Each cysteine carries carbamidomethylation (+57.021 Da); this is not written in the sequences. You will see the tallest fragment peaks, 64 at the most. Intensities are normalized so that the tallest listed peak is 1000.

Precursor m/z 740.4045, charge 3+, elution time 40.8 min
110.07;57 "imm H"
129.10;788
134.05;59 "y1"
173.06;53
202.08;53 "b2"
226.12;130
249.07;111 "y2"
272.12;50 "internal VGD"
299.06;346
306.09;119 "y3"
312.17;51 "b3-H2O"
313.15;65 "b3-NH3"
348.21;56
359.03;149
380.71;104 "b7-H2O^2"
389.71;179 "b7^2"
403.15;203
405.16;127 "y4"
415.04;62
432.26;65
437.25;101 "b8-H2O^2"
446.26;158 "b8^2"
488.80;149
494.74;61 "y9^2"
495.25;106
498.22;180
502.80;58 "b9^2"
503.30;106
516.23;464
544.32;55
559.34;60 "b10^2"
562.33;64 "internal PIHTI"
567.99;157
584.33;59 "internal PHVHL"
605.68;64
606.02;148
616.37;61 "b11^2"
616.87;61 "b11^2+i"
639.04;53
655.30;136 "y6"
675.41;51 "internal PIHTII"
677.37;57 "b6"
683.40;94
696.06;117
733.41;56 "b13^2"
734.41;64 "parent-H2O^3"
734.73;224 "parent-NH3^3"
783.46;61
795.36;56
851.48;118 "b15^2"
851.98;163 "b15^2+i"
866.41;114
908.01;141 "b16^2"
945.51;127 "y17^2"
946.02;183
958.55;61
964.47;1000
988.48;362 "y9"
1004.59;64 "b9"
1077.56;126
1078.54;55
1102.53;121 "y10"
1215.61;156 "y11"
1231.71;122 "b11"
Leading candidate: SNKPIHTIILNPHVHLVGDD (very high)
Mods: none
Elemental formula: C99H159N29O29
Calculated mass: 2218.1859 Da
Error: +2.6 ppm
Bonds covered: 15 of 19
Organism: Homo sapiens

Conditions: The material is from Homo sapiens. The experiment used HCD for fragmentation.